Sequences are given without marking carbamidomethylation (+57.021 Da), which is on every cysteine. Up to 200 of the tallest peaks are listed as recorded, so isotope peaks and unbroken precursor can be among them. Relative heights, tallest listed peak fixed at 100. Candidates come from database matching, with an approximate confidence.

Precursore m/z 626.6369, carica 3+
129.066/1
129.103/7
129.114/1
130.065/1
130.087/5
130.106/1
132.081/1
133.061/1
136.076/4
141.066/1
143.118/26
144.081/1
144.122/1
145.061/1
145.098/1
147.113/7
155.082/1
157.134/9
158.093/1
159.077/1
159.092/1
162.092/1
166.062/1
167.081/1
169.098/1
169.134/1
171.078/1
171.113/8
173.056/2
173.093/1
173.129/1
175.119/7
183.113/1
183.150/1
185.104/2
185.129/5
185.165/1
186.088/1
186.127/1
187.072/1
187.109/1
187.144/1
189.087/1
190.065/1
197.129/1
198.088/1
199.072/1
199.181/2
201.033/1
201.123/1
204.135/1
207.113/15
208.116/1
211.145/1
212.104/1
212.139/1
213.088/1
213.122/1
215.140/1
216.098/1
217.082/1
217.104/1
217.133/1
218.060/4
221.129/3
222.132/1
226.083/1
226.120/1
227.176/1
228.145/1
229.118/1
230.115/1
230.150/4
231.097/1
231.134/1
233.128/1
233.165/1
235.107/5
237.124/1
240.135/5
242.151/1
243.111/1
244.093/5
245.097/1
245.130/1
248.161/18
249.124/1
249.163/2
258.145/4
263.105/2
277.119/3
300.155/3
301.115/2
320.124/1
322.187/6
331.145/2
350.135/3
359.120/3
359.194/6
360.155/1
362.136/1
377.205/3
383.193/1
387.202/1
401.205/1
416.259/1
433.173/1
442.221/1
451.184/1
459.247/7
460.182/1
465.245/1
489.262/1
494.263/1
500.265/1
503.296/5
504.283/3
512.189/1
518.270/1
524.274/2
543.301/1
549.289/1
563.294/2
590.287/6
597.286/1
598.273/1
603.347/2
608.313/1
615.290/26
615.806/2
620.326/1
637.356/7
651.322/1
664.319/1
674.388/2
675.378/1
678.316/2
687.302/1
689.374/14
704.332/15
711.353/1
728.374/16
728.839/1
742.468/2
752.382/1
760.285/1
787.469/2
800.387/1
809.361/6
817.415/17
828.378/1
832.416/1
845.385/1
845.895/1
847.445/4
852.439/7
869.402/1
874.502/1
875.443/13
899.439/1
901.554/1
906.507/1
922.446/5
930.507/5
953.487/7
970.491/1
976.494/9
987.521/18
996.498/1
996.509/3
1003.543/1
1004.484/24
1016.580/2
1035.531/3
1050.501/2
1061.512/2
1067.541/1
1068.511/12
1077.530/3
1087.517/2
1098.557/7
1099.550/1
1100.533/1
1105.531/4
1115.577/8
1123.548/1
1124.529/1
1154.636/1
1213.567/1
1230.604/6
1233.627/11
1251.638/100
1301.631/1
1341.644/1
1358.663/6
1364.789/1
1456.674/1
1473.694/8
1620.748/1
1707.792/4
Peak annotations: 175.119 (y1 +R), 322.187 (y2 +F), 459.247 (y3 +H), 590.287 (y4 +M), 704.332 (y5 +N), 817.415 (y6 +L), 930.507 (y7 +L), 987.521 (y8 +G), 494.263 (y8 2+), 1115.577 (y9 +Q), 1230.604 (y10 +D), 615.806 (y10 2+), 651.322 (y11 2+ +A), 1358.663 (y12 +G), 1473.694 (y13 +D), 1620.748 (y14 +F), 1707.792 (y15 +S), 171.113 (b2 +GI), 258.145 (b3 +S), 158.093 (y1-NH3), 442.221 (y3-NH3), 687.302 (y5-NH3), 800.387 (y6-NH3), 970.491 (y8-NH3), 1098.557 (y9-NH3), 1341.644 (y12-NH3), 1456.674 (y13-NH3), 728.839 (y13-NH3 2+), 845.895 (y15-NH3 2+), 240.135 (b3-H2O), 387.202 (b4-H2O), 143.118 (a2), 230.150 (a3), 244.093 (internal DGA), 301.115 (internal DQG), 320.124 (internal FDG), 350.135 (internal SFD), 359.120 (internal DGAD), 129.114 (imm. R), 144.122 (a2 isotope), 245.097 (internal DGA isotope)
Top candidate: GISFDGADQGLLNMHFR, probability 0.99
Elemental formula: C82H124N24O25S | Matched intensity: 28% | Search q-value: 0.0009 | Protein: glycogenin glucosyltransferase (SMACR_06637, A0A8S8ZK61) | Protein positions: 162-178 | Species: Sordaria macrospora | Stretches of unproven order: G1-I2

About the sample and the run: The sample comes from Sordaria macrospora. Experimental condition: material: mycelium; medium: Sordaria Westergaard's medium with 50 nM biotin and 40 mg/L arginine; time: 4 days growth; treatment: biotin boost 10 µM, 30 min; extract: biotin affinity purification (Strep-Tactin). enzyme=trypsin. For these measurements the instrument was Q Exactive HF. Fragment m/z values are singly charged equivalents where a charge could be assigned, and as recorded otherwise.